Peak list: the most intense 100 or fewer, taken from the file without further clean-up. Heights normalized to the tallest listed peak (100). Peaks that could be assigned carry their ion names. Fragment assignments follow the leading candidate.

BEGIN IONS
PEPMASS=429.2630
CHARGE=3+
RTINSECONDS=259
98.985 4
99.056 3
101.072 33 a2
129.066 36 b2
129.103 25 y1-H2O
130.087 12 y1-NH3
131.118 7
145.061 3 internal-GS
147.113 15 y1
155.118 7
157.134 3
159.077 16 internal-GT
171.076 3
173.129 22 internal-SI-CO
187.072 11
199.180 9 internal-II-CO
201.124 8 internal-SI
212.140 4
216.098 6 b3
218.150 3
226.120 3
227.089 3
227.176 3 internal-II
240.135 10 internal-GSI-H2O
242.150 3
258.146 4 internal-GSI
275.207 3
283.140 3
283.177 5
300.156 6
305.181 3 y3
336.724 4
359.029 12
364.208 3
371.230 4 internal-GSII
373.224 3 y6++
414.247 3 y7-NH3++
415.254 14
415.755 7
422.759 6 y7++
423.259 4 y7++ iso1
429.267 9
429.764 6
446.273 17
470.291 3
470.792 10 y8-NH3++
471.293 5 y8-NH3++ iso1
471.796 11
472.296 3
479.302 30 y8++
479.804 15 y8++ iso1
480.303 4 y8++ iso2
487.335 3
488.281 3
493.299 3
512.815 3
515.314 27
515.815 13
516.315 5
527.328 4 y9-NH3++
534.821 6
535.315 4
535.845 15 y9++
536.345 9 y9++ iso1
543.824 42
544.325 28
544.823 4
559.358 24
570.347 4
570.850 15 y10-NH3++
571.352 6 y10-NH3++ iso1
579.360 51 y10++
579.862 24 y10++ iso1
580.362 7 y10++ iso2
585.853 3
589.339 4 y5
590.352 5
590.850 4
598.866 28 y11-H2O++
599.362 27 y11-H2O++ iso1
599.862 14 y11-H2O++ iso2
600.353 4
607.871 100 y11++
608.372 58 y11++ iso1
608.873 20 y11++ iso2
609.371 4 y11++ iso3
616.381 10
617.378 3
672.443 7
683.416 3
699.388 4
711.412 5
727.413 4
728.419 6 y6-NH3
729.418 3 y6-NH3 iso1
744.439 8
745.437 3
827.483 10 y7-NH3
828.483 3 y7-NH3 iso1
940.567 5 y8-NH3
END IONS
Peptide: AGSIIVRQRGTK, secure
Modifications: none
Molecular formula: C54H100N20O16
Precursor error: +3.5 ppm
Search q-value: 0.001
Observed mass: 1284.767 Da
Residues whose order the peaks leave open: Q8-R9, G10-T11
Further peaks fit a co-eluting peptide: LQERLAK (2+), giving y2 (218.150) | b2 (242.150) | y4 (487.335) | y5 (616.381) | b6 (711.412) | y6 (744.439)

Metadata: Sample origin: Nitrospira moscoviensis. Sample conditions: strain: M-1; genome: NZ_CP011801.1; material: cells; medium: NOB mineral salts medium with nitrite; setting: membrane bioreactor, steady state; extract: membrane protein fraction (DDM solubilised). Digestion protease: trypsin. Spectra from Q Exactive.